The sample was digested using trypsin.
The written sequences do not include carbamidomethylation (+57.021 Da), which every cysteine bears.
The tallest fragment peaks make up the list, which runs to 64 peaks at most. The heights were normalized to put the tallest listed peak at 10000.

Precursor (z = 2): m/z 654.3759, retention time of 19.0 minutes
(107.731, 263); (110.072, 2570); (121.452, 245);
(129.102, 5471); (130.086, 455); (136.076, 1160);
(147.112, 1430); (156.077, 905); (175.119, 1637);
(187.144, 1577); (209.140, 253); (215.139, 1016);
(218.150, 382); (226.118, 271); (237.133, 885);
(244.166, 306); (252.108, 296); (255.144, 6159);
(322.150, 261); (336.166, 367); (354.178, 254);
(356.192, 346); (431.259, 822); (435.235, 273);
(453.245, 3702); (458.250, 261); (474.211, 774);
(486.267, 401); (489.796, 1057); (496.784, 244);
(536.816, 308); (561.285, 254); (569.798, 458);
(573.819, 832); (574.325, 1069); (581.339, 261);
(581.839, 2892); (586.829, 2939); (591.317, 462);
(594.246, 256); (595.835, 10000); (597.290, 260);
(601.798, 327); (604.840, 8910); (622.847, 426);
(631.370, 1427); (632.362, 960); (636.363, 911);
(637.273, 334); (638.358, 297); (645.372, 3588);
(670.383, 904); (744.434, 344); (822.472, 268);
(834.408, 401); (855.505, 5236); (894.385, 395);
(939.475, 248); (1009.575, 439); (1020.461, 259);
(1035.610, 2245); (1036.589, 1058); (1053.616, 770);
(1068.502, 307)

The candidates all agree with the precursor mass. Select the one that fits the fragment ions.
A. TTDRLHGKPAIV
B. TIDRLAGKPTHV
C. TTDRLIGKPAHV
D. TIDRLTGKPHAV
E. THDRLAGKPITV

It's B: TIDRLAGKPTHV.

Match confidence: 0.99
Annotation: immonium H at 110.07, a2 at 187.14, b2 at 215.14, y2-H2O at 237.13, y2 at 255.14, int. PTH at 336.17, y3 at 356.19, y4-H2O at 435.24, y4 at 453.25, b4 at 486.27, y9++ at 489.80, y5 at 581.34, b11-H2O++ at 586.83, b11++ at 595.84, y6 at 638.36, precursor-H2O++ at 645.37, b6 at 670.38, y8 at 822.47, b8 at 855.51, b10-NH3 at 1036.59, b10 at 1053.62